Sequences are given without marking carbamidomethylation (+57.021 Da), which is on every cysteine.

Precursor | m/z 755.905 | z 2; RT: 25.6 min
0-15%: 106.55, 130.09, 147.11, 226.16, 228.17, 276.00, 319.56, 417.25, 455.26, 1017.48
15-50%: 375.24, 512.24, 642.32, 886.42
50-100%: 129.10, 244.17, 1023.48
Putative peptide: VKFIHDQTSPNPK [0.99]
Formula: C68H107N19O20
Share of listed intensity explained: 86%
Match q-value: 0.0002
Precursor neutral mass: 1509.795 Da
Order not shown by the fragments: V1-K2, D6-S9, P10-N11
What each peak is:
147.11 → y1+
244.17 → y2+
455.26 → y4+
886.42 → y8+
1023.48 → y9+
512.24 → y9++
642.32 → y11++
228.17 → b2+
375.24 → b3+
129.10 → y1-H2O+
130.09 → y1-NH3+
226.16 → y2-H2O+

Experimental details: The biological material was derived from Homo sapiens. Cleavage enzyme: trypsin. Instrument: Q Exactive HF.